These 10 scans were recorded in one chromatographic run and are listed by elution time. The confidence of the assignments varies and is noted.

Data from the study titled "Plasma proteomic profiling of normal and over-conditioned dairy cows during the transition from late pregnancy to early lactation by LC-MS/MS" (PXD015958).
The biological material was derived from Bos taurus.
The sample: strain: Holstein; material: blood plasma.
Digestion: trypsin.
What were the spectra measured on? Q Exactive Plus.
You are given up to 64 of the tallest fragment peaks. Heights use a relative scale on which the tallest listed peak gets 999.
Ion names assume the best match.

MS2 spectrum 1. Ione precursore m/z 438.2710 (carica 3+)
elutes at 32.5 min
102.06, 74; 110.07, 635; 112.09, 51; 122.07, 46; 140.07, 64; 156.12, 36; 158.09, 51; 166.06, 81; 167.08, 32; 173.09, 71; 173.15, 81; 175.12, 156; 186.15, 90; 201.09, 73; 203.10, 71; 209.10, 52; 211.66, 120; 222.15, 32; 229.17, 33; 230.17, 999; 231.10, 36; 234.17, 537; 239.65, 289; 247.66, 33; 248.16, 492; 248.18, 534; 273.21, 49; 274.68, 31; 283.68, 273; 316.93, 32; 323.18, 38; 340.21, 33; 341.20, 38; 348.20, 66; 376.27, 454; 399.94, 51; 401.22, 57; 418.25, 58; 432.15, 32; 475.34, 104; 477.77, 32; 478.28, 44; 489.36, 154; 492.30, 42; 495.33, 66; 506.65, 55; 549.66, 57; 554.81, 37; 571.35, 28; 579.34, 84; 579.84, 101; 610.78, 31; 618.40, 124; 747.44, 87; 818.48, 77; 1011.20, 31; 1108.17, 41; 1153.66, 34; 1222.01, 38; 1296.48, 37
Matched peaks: 376.27 -> y_1+, 489.36 -> y_2+, 618.40 -> y_3+, 747.44 -> y_4+, 818.48 -> y_5+, 478.28 -> y_6++, 495.33 -> b_2+, 248.16 -> b_2++, 283.68 -> b_3++, 348.20 -> b_4++, 239.65 -> b_2-NH3++, 274.68 -> b_3-H2O++, 102.06 -> E immonium, 110.07 -> H immonium, 230.17 -> whole tag
Peptide call: (tmt)-KHAEELK(tmt)
Certainty: 60%
Other contenders: K(tmt)HAEELK(tmt) 30%
The site of the modification is ambiguous.

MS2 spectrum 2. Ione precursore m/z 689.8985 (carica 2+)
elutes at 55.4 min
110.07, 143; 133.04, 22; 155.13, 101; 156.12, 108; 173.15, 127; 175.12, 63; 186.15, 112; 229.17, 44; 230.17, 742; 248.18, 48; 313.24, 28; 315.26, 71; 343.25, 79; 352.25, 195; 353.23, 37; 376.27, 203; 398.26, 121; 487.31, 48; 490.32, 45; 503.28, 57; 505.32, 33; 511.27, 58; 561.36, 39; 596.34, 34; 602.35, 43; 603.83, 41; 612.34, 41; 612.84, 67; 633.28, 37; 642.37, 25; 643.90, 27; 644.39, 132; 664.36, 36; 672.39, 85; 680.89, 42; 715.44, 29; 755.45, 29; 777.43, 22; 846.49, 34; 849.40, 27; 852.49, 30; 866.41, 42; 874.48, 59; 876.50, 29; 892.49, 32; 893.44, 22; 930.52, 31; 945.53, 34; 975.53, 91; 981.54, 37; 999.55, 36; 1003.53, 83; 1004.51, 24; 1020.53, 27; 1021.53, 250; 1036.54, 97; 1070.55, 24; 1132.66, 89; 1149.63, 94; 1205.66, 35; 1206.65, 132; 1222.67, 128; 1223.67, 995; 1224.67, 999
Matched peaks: 376.27 -> y_1+, 664.36 -> y_3+, 777.43 -> y_4+, 876.50 -> y_5+, 1036.54 -> y_6+, 343.25 -> b_1+, 503.28 -> b_2+, 602.35 -> b_3+, 715.44 -> b_4+, 852.49 -> b_5+, 1003.53 -> b_6+, 315.26 -> a_1+, 975.53 -> a_6+, 680.89 -> precursor-H2O++, 110.07 -> H immonium, 133.04 -> C(cam) immonium, 230.17 -> whole tag
Peptide call: (tmt)-LC(cam)VLHEK(tmt) and a sodium ion in place of a proton (+21.982 Da), position not fixed by the fragments
Certainty: 40%

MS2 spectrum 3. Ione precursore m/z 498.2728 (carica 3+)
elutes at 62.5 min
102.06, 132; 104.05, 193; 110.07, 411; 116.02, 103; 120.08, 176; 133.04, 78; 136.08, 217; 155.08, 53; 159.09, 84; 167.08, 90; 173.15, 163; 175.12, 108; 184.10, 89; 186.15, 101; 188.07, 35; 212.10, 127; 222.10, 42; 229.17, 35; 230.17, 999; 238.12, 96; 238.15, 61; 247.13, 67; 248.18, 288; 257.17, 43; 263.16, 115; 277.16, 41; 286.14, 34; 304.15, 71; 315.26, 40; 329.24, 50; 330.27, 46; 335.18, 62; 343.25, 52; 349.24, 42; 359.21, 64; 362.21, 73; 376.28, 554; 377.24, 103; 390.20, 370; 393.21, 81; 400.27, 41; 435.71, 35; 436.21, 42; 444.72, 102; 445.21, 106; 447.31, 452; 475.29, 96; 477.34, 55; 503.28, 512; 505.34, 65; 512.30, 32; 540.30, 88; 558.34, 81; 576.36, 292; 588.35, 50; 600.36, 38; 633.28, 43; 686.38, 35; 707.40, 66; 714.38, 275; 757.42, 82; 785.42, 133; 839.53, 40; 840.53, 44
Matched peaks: 376.28 -> y_1+, 447.31 -> y_2+, 576.36 -> y_3+, 707.40 -> y_4+, 390.20 -> b_1+, 503.28 -> b_2+, 714.38 -> b_4+, 785.42 -> b_5+, 558.34 -> y_3-H2O+, 362.21 -> a_1+, 475.29 -> a_2+, 686.38 -> a_4+, 757.42 -> a_5+, 102.06 -> E immonium, 104.05 -> M immonium, 133.04 -> C(cam) immonium, 230.17 -> whole tag
Peptide call: (tmt)-C(cam)LPNAMEAK(tmt) with an M+1 precursor
Certainty: 99%

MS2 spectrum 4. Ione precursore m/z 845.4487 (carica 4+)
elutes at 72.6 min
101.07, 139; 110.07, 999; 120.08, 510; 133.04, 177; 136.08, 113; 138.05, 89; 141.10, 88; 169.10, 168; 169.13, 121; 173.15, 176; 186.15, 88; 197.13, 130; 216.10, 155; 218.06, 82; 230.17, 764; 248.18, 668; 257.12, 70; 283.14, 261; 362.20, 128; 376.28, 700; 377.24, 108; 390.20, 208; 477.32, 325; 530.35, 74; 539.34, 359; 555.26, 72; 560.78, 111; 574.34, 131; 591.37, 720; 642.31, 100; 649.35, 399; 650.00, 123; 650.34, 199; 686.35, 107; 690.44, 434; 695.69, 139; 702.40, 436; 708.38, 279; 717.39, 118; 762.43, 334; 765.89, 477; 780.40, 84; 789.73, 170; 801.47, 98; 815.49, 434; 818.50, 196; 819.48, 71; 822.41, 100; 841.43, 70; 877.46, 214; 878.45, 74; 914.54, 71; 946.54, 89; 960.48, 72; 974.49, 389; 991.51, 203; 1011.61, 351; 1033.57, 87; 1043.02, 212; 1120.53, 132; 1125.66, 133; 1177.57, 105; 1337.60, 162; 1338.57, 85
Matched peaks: 376.28 -> y_1+, 377.24 -> b_1+, 650.34 -> b_4+, 877.46 -> b_6+, 991.51 -> b_7+, 1120.53 -> b_8+, 1177.57 -> b_9+, 1337.60 -> b_10+, 1011.61 -> y_13-H2O++, 974.49 -> b_7-NH3+, 574.34 -> int. N(deam)TK(tmt), 101.07 -> Q immonium, 120.08 -> F immonium, 133.04 -> C(cam) immonium, 230.17 -> whole tag
Peptide call: (tmt)-FSGELNNEGC(cam)FSQQVN(deam)TK(tmt)IFQLK(tmt) with an M+2 precursor
Certainty: 30%
Other contenders: (tmt)-FSGELNNEGC(cam)FSQQVNTK(tmt)IFQ(deam)LK(tmt) with an M+2 precursor 10%; (tmt)-FSGELNNEGC(cam)FSQQ(deam)VNTK(tmt)IFQLK(tmt) with an M+2 precursor 10%; (tmt)-FSGELNNEGC(cam)FSQ(deam)QVNTK(tmt)IFQLK(tmt) with an M+2 precursor 10%

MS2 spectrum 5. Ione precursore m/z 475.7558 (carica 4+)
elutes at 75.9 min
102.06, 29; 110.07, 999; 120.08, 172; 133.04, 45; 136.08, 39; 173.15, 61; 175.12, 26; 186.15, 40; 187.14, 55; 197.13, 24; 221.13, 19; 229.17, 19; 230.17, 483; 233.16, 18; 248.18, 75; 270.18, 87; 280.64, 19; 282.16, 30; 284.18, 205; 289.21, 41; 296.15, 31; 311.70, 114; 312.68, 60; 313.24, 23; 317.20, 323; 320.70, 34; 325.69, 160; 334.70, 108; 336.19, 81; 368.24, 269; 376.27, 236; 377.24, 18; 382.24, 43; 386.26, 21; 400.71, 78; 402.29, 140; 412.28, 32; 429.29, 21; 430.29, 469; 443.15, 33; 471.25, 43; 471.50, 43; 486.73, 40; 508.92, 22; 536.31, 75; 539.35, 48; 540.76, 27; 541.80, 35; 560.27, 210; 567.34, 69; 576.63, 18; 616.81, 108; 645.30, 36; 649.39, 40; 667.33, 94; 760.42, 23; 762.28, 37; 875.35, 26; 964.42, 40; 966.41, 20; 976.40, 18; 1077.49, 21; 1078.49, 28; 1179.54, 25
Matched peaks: 376.27 -> y_1+, 536.31 -> y_2+, 649.39 -> y_3+, 400.71 -> y_4++, 486.73 -> y_6++, 560.27 -> y_7++, 616.81 -> y_8++, 667.33 -> y_9++, 317.20 -> b_1+, 430.29 -> b_2+, 567.34 -> b_3+, 284.18 -> b_3++, 334.70 -> b_4++, 412.28 -> b_2-H2O+, 325.69 -> b_4-H2O++, 382.24 -> b_5-H2O++, 541.80 -> b_8-H2O++, 289.21 -> a_1+, 402.29 -> a_2+, 539.35 -> a_3+, 471.25 -> precursor-H2O++++, 110.07 -> H immonium, 120.08 -> F immonium, 133.04 -> C(cam) immonium, 230.17 -> whole tag, 471.50 -> precursor-H2O++++ isotope
Peptide call: (tmt)-SLHTLFGDELC(cam)K(tmt), carrying a sodium ion in place of a proton (+21.982 Da) at an undetermined site
Certainty: 90%

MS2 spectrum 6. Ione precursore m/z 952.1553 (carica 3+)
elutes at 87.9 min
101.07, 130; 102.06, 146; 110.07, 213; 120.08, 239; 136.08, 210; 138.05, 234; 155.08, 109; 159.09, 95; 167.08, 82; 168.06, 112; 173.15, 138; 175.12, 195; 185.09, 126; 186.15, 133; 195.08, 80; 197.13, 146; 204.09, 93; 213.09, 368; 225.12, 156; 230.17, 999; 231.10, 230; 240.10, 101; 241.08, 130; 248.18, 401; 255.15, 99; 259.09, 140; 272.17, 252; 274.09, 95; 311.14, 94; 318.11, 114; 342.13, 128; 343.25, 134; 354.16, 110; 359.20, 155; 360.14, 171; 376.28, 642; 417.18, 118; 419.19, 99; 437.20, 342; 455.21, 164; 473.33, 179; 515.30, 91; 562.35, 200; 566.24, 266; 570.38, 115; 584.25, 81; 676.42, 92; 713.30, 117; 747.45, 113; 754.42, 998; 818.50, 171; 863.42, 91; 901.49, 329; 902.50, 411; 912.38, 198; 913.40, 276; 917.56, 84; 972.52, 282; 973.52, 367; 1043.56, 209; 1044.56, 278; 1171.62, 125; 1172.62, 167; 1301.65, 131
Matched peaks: 175.12 -> y_1+, 912.38 -> y_16++, 343.25 -> b_1+, 676.42 -> b_4+, 747.45 -> b_5+, 818.50 -> b_6+, 917.56 -> b_7+, 102.06 -> E immonium, 136.08 -> Y immonium, 159.09 -> W immonium, 230.17 -> whole tag
Peptide call: (tmt)-LYVAAAVIESPGGEM(ox)EEAELTSWR with an M+1 precursor
Certainty: 15%
Other contenders: (tmt)-LYVAAAVIESP(ox)GGEMEEAELTSWR with an M+1 precursor 15%
The site of the modification is ambiguous.

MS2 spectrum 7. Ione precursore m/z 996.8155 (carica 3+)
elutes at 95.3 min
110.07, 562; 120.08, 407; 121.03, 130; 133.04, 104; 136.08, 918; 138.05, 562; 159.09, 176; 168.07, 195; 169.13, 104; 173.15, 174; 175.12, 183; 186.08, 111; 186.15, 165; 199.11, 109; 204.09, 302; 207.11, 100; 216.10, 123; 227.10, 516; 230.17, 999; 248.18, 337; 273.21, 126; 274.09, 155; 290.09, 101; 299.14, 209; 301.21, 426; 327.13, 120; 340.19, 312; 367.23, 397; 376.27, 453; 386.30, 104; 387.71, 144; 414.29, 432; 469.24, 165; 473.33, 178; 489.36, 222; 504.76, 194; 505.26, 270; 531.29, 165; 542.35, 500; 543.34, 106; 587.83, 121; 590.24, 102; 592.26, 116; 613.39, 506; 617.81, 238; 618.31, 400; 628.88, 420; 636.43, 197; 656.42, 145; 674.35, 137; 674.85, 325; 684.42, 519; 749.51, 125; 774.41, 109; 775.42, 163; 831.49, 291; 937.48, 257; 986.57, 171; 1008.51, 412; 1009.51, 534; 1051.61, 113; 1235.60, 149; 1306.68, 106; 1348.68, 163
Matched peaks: 376.27 -> y_1+, 489.36 -> y_2+, 636.43 -> y_3+, 749.51 -> y_4+, 1051.61 -> y_7+, 592.26 -> b_3+, 110.07 -> H immonium, 120.08 -> F immonium, 133.04 -> C(cam) immonium, 159.09 -> W immonium, 230.17 -> whole tag
Peptide call: (tmt)-C(cam)SDGW(ox)GFDATTLDEHGNMLFLK(tmt)
Certainty: 15%
Other contenders: (tmt)-C(cam)SDGWGFDATTLDEH(ox)GNMLFLK(tmt) 15%; (tmt)-C(cam)SDGWGFDATTLDEHGNM(ox)LFLK(tmt) 5%
The site of the modification is ambiguous.

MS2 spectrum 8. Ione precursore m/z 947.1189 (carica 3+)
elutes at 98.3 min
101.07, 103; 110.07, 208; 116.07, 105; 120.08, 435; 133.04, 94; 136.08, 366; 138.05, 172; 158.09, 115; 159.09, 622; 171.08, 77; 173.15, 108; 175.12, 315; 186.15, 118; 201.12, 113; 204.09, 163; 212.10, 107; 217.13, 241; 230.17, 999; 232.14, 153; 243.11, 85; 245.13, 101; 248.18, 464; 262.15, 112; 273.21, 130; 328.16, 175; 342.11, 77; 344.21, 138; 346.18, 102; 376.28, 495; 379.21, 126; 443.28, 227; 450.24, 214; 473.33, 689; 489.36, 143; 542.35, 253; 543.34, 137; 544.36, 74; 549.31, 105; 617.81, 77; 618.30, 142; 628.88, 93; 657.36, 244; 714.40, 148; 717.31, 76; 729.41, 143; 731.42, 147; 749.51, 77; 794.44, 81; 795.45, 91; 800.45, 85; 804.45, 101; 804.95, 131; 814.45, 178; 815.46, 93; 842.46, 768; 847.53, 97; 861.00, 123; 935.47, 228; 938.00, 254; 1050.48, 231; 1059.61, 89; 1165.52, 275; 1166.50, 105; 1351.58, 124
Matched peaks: 175.12 -> y_1+, 232.14 -> y_2+, 379.21 -> y_3+, 450.24 -> y_4+, 549.31 -> y_5+, 935.47 -> y_9+, 1050.48 -> y_10+, 1165.52 -> y_11+, 1351.58 -> y_12+, 344.21 -> b_1+, 443.28 -> b_2+, 542.35 -> b_3+, 714.40 -> b_5+, 842.46 -> b_6+, 158.09 -> y_1-NH3+, 328.16 -> int. PFT-H2O, 346.18 -> int. PFT, 101.07 -> Q immonium, 120.08 -> F immonium, 159.09 -> W immonium, 230.17 -> whole tag
Peptide call: (tmt)-NVVDGQPFTNWWDN(deam)GSNQVAFGR with an M+1 precursor
Certainty: 90%

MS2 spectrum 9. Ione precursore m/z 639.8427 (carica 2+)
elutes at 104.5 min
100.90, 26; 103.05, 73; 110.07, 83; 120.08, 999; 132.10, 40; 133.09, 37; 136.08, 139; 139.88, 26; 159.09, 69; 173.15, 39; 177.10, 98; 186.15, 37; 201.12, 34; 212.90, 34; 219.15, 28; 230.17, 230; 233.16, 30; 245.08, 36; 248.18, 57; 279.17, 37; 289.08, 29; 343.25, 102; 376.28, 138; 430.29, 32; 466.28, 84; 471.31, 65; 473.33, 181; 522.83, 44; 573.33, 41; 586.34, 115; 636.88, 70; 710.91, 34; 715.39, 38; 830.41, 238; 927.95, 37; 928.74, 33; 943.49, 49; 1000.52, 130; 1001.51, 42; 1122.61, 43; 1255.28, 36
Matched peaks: 132.10 -> y_1+, 279.17 -> y_2+, 343.25 -> b_1+, 471.31 -> b_2+, 586.34 -> b_3+, 715.39 -> b_4+, 830.41 -> b_5+, 943.49 -> b_6+, 1000.52 -> b_7+, 245.08 -> int. N(deam)E, 120.08 -> F immonium, 230.17 -> whole tag
Peptide call: (tmt)-LQN(deam)EDLGFL
Certainty: 99%

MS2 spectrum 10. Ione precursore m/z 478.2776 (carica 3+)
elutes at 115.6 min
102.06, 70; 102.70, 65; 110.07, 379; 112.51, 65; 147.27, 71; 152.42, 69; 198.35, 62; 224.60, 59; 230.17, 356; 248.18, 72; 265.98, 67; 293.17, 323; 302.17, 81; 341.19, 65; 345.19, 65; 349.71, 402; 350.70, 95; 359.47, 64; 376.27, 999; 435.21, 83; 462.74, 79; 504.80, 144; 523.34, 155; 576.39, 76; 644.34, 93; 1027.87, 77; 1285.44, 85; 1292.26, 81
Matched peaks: 230.17 -> whole tag
Peptide call: (tmt)-VPSGQTFPTIR with an M+1 precursor
Certainty: 60%